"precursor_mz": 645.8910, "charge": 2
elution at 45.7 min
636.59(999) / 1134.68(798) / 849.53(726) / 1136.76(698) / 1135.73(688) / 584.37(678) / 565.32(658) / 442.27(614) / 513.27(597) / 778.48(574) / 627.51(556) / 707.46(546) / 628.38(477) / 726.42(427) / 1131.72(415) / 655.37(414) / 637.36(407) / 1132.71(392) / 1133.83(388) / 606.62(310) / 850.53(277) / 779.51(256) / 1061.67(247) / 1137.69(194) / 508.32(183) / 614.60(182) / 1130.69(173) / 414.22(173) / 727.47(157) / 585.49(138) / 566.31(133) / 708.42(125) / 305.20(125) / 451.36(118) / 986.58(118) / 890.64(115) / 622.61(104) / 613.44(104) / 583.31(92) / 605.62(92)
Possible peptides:
1. (+304.21)-HAAAAGGK(+304.21)	secure, 99%
PTMs: a TMTpro tag on the N-terminus and a TMTpro tag on K8
Intensity explained: 45%
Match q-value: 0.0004
Protein: MAP7 domain-containing protein 2 (MAP7D2, Q96T17)
Position in protein: 373-380
Taxon: Homo sapiens
Neutral mass: 1289.767 Da
Explained peaks:
414.22  a1
442.27  b1
451.36  y1
508.32  y2
513.27  b2
565.32  y3
584.37  b3
585.49  b3 M+1
655.37  b4
707.46  y5
726.42  b5
727.47  b5 M+1
778.48  y6
779.51  y6 M+1
849.53  y7
850.53  y7 M+1

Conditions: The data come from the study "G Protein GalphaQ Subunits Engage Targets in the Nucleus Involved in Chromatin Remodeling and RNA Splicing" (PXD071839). The specimen is from Homo sapiens. Sample details: strain: HEK293A; material: cells; extract: streptavidin pulldown of biotinylated proteins; multiplexed conditions: Galphaq(Q209L)-TurboID, Galphaq(wild type)-TurboID, TurboID-CaaX control. enzyme=trypsin. Note that the data were acquired on Orbitrap Fusion with CID fragmentation. Fragments were measured at unit resolution, so match them within 0.5 m/z.